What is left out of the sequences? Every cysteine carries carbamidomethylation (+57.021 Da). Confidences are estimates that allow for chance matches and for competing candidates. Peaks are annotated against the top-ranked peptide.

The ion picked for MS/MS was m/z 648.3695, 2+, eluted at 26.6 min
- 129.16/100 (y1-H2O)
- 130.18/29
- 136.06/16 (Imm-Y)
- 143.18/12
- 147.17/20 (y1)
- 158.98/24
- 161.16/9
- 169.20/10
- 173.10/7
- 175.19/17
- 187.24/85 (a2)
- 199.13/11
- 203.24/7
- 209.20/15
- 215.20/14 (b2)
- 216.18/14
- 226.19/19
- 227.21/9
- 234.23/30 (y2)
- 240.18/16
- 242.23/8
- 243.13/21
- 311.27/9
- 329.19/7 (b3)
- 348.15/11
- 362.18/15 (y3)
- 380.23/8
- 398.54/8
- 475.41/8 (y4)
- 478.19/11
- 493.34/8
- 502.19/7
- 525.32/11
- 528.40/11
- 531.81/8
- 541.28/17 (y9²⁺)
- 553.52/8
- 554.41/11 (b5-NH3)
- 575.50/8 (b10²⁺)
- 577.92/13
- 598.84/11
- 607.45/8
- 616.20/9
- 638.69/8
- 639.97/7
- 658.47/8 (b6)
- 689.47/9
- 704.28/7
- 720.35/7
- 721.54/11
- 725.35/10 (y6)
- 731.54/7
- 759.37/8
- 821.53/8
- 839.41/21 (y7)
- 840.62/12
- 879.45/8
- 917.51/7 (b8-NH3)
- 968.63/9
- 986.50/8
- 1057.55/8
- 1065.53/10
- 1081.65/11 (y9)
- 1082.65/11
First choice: TLNKNSYIKSK [0.99]
Monoisotopic mass: 1294.7245 Da
Precursor mass error: -0.0 ppm
Cleavages seen: 9 of 10

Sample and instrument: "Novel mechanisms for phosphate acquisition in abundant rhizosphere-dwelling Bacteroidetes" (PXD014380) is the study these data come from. Taxonomy: Flavobacterium sp. 316. Digestion enzyme: trypsin. Analysis was carried out on Orbitrap Fusion ETD. Expect fragment mass errors of up to 0.5 m/z.